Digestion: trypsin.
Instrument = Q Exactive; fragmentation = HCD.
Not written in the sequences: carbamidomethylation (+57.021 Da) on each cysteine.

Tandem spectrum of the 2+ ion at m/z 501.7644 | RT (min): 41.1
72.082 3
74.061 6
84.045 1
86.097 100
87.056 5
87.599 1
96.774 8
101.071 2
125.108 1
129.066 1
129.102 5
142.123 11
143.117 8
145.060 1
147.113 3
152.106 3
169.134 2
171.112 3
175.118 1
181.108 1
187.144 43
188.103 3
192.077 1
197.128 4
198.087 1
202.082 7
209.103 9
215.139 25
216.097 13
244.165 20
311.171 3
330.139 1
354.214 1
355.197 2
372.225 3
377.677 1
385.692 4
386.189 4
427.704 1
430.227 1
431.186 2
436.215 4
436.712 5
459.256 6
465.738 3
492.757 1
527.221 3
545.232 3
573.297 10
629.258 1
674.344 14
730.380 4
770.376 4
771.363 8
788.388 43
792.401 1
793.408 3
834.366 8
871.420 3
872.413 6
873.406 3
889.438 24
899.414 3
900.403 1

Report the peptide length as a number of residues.
It contains 9 residues.

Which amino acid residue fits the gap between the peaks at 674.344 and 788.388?
For a gap of 114.044, the match is asparagine (N), with residue mass 114.043.

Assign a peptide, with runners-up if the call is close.
ITNTNSQPK (almost certain, 99%)

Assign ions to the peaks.
74.061 -> immonium T; 84.045 -> immonium Q-17; 86.097 -> immonium L/I; 87.056 -> immonium N; 101.071 -> immonium Q; 129.102 -> y1-18; 147.113 -> y1; 187.144 -> a2; 188.103 -> int(TN-28); 197.128 -> b2-18; 198.087 -> int(TN-18); 202.082 -> int(NS); 215.139 -> b2; 216.097 -> int(TN); 244.165 -> y2; 311.171 -> b3-18; 330.139 -> int(NTN); 354.214 -> y3-18; 355.197 -> y3-17; 372.225 -> y3; 385.692 -> y7-18^2; 386.189 -> y7-17^2; 430.227 -> b4; 431.186 -> int(TNTN); 436.215 -> y8-18^2; 436.712 -> y8-17^2; 459.256 -> y4; 492.757 -> p-18^2; 573.297 -> y5; 674.344 -> y6; 770.376 -> y7-18; 771.363 -> y7-17; 788.388 -> y7; 871.420 -> y8-18; 872.413 -> y8-17; 889.438 -> y8

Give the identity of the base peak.
The annotation at m/z 86.097 is immonium L/I, which stands for the immonium ion of leucine or isoleucine.

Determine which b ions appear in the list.
b2 and b4.